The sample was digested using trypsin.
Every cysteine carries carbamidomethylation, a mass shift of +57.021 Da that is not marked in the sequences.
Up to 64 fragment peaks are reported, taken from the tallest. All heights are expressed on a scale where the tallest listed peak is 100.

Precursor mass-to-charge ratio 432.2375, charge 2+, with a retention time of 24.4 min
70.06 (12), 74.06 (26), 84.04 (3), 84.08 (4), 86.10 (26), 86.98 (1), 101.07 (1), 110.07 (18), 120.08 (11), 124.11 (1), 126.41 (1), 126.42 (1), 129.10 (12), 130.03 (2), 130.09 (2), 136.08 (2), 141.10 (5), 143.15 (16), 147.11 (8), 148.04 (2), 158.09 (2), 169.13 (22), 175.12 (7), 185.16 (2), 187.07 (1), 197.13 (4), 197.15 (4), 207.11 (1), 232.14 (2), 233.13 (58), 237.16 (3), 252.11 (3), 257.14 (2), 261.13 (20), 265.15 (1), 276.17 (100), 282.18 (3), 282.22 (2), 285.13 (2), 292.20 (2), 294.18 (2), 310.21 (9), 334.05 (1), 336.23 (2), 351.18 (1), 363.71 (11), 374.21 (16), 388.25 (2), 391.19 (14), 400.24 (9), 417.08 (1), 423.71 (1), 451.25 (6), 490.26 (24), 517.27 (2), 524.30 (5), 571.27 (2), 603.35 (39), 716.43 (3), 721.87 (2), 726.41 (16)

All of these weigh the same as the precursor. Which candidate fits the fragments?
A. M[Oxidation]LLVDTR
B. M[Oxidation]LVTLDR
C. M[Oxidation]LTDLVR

Selected: A, M[Oxidation]LLVDTR. Looking at matched b and y ions, we get 8 for A, 4 for B and 4 for C.

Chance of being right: 99%
Matched peaks: 74.06: immonium T, 86.10: immonium L/I, 158.09: y1-NH3+, 175.12: y1+, 197.13: b2-CH4SO+, 233.13: a2+, 261.13: b2+, 276.17: y2+, 310.21: b3-CH4SO+, 374.21: b3+, 391.19: y3+, 400.24: precursor-CH4SO++, 490.26: y4+, 524.30: b5-CH4SO+, 603.35: y5+, 716.43: y6+